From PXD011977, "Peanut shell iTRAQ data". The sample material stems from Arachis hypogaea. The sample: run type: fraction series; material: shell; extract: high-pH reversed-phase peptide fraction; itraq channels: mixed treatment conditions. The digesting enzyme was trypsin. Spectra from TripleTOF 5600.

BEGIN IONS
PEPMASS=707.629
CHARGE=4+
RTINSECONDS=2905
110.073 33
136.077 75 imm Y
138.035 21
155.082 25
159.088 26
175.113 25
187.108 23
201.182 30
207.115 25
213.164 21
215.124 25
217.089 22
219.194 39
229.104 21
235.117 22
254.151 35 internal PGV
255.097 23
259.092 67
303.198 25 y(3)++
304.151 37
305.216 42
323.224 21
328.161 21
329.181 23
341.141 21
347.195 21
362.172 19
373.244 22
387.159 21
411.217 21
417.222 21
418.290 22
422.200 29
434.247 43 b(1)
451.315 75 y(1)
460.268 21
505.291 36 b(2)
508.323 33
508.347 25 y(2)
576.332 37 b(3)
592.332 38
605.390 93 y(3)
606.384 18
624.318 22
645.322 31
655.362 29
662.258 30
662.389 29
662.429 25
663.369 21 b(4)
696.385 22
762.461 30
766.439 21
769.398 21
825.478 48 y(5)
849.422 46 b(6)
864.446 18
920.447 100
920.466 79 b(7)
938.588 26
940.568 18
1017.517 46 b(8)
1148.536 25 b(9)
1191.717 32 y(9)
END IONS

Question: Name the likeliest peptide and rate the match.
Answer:
1) (itraq8)-EAASEGAPMVLLYPGVIYGPGK(itraq8) (0.99)

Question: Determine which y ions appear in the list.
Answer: y1, y2, y3, y5 and y9.

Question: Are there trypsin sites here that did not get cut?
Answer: None present.

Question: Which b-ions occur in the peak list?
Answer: b1, b2, b3, b4, b6, b7, b8 and b9.